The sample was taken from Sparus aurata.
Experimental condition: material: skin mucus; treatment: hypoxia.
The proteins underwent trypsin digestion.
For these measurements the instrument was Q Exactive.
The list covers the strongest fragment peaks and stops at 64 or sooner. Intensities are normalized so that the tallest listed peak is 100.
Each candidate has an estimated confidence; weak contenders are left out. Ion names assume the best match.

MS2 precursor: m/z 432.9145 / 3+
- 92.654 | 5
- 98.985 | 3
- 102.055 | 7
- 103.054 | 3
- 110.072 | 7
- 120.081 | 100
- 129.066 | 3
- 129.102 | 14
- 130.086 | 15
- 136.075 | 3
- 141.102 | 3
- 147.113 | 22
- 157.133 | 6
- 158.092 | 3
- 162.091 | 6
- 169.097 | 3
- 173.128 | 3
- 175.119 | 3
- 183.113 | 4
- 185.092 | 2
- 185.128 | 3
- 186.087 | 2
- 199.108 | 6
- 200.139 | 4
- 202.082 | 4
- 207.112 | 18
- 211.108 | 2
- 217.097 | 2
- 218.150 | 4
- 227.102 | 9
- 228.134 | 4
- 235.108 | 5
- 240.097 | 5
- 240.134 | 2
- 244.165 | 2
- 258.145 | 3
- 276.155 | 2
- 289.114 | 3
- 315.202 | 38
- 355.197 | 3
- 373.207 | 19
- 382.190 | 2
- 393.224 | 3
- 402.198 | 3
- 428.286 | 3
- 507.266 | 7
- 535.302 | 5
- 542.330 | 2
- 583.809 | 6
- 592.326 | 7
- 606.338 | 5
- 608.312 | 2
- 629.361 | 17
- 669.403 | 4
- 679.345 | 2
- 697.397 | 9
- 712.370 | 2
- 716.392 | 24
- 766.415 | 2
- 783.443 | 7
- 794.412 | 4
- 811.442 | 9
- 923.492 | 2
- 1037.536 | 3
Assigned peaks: y1 +K at 147.113 | y2 +E at 276.155 | y3 +P at 373.207 | y10(2+) at 535.302 | y11(2+) +N at 592.326 | b2 +IN at 228.134 | y1-H2O at 129.102 | y1-NH3 at 130.086 | y2-H2O at 258.145 | y3-H2O at 355.197 | y11-NH3(2+) at 583.809 | b2-NH3 at 211.108 | a2 at 200.139 | imm. E at 102.055
Best candidate: INAAIREGVPEK (strong)
Mods: none; Calculated monoisotopic mass: 1295.7197 Da; Mass error: +1.5 ppm; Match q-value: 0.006; Protein match: IQ motif containing GTPase activating protein 1 (IQGAP1, A0A671W2W0); Position in protein: 488-499; Precursor neutral mass: 1295.722 Da